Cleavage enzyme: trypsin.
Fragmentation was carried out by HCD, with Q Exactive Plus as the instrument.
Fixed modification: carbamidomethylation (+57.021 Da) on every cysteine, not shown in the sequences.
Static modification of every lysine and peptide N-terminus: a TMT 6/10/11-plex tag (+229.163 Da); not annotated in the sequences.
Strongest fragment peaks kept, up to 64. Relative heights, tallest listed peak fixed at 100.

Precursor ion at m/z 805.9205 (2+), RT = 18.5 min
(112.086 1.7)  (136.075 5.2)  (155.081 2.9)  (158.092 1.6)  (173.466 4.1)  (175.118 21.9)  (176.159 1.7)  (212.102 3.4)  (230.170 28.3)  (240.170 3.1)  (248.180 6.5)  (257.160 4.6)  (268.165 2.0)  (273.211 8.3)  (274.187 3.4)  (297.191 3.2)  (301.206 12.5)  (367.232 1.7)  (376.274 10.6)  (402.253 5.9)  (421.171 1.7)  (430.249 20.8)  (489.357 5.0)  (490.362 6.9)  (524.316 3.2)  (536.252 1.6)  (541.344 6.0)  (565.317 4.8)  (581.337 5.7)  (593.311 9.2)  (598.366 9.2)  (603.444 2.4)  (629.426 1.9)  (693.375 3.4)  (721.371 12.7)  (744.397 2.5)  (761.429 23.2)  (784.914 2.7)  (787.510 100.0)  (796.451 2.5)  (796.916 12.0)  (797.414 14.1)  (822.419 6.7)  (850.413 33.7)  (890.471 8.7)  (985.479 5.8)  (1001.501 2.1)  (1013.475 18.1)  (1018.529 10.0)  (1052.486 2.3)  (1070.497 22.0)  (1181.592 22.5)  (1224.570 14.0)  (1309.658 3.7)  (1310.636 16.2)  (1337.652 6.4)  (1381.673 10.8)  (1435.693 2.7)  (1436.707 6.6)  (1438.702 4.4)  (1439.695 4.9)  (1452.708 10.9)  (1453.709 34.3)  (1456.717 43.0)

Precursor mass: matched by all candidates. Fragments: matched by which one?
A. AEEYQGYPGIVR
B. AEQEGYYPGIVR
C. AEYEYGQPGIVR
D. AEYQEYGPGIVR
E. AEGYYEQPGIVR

Answer: D
Totals of matched b and y ions: 13 for A, 11 for B, 13 for C, 18 for D and 11 for E.

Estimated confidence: very high, 99%
Explained peaks:
- b5, 850.41
- whole tag, 230.17
- y7, 761.43
- y10, 1181.59
- b7, 1070.50
- y1, 175.12
- b2, 430.25
- b6, 1013.48
- y11, 1310.64
- p-NH3++, 797.41
- b9, 1224.57
- b4, 721.37
- b1, 301.21
- p-H2O++, 796.92
- y9, 1018.53
- y6, 598.37
- b3, 593.31
- y8, 890.47
- a1, 273.21
- a5, 822.42
- b10, 1337.65
- y5, 541.34
- a2, 402.25
- a6, 985.48
- y6-NH3, 581.34
- imm. Y, 136.08
- a3, 565.32
- y2-NH3, 257.16
- a10, 1309.66
- y2, 274.19
- a4, 693.38
- int(GPG), 212.10
- y5-NH3, 524.32
- int(GP), 155.08
- y7-NH3, 744.40
- b7-H2O, 1052.49
- y9-NH3, 1001.50
- int(PGI), 268.17
- int(PGIV), 367.23
- int(EYQ), 421.17
- imm. R-NH3, 112.09
- y1-NH3, 158.09